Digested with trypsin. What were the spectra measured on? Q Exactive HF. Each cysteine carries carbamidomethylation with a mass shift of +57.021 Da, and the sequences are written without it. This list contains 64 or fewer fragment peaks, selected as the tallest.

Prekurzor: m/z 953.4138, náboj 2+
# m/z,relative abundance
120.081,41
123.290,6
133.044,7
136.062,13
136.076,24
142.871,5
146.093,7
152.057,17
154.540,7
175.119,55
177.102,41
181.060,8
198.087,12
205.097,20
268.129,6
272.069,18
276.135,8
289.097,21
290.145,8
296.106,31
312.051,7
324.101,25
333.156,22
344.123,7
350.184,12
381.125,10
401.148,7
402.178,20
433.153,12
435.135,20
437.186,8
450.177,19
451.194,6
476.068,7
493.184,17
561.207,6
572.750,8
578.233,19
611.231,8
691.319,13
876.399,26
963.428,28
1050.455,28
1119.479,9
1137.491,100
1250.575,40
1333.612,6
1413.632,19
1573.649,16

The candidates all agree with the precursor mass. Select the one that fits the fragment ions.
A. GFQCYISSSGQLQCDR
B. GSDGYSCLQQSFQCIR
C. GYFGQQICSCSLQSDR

Choice A, GFQCYISSSGQLQCDR.

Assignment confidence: 0.99
Peak identities: y1+ at 175.119, y2+ at 290.145, y3+ at 450.177, y4+ at 578.233, y5+ at 691.319, y7+ at 876.399, y8+ at 963.428, y9+ at 1050.455, y10+ at 1137.491, y11+ at 1250.575, y12+ at 1413.632, y13+ at 1573.649, b2+ at 205.097, b3+ at 333.156, b4+ at 493.184, y3-NH3+ at 433.153, y4-NH3+ at 561.207, y10-H2O+ at 1119.479, a2+ at 177.102, FQ internal at 276.135, QC internal at 289.097, CY-CO internal at 296.106, CY internal at 324.101, LQC internal at 402.178, CYI internal at 437.186, Imm-F at 120.081, Imm-C(cam) at 133.044, Imm-Y at 136.076